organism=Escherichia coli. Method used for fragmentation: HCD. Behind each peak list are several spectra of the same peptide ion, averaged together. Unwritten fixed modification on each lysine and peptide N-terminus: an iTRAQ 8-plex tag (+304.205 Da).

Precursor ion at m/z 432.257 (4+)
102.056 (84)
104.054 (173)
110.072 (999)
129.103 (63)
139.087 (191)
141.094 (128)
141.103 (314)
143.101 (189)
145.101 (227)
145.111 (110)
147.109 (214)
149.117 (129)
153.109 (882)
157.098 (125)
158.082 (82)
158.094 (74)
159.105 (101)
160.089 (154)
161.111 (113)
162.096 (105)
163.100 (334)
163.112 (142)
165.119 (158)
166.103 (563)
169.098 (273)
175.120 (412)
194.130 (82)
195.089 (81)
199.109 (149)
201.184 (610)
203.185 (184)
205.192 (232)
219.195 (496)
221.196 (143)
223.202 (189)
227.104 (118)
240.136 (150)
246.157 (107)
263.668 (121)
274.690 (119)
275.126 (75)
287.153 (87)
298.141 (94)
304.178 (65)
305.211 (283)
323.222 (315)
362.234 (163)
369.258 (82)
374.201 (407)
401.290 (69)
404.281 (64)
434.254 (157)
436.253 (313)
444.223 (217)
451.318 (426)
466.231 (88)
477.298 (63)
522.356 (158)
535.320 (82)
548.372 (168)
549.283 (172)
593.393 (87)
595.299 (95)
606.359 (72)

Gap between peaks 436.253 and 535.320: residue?
The residue mass of valine (V) is 99.068, which matches the gap of 99.067.

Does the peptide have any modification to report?
The answer is no.

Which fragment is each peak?
451.318 y1 +K | 548.372 y2 +P | 274.690 y2++ | 436.253 b1 +M | 535.320 b2 +V | 606.359 b3 +A | 104.054 imm M | 110.072 imm H | 305.211 whole tag

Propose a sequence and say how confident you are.
MVALHHGQPK - 99%

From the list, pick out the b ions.
b1, b2 and b3.

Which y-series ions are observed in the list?
y1 and y2.